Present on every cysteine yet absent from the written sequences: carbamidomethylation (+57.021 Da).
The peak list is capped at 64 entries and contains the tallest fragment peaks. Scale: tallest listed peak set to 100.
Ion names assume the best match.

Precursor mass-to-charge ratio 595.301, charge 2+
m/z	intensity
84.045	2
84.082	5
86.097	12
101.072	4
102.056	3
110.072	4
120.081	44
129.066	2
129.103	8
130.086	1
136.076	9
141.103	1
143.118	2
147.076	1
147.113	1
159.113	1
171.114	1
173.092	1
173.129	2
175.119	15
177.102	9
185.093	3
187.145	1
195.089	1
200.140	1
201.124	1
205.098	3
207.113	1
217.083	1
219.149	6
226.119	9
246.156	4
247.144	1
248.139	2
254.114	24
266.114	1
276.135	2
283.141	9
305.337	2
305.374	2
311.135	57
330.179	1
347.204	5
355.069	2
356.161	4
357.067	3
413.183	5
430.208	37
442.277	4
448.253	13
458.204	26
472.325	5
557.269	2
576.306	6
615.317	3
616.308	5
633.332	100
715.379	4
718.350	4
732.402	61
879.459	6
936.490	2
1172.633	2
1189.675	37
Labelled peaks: y(1) +R (175.119), y(2) +A (246.156), y(3) +T (347.204), y(4) +T (448.253), y(5) +Q (576.306), y(6) +G (633.332), y(7) +V (732.402), y(9) +GF (936.490), b(3) +(-17.03)-QAA (254.114), b(4) +G (311.135), b(5) +F (458.204), b(6) +V (557.269), y(3)-NH3 (330.179), y(6)-H2O (615.317), y(6)-NH3 (616.308), y(7)-NH3 (715.379), a(1) (84.045), a(3) (226.119), a(4) (283.141), a(5) (430.208), int. AG (129.066), int. TA (173.092), int. GF-CO (177.102), int. GF (205.098), int. FV-CO (219.149), int. FV (247.144), int. AGF (276.135), imm(Q) (101.072), imm(F) (120.081)
ID: (-17.03)-QAAGFVGQTTAR
Probability: 0.99
Molecular formula: C51H80N16O17
Calculated mass: 1188.5887 Da
Intensity explained: 77%
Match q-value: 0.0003
Observed mass: 1188.587 Da

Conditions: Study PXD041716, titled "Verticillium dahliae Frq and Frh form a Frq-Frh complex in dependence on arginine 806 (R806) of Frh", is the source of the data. This one is from Verticillium dahliae JR2. Conditions of this sample: strain: JR2; material: mycelium; medium: simulated xylem medium; time: 2 days; extract: GFP pull-down eluate. Protease used: trypsin. Instrument | Q Exactive HF. Multiply charged fragments may be listed at their singly charged m/z, since the data were charge-deconvoluted.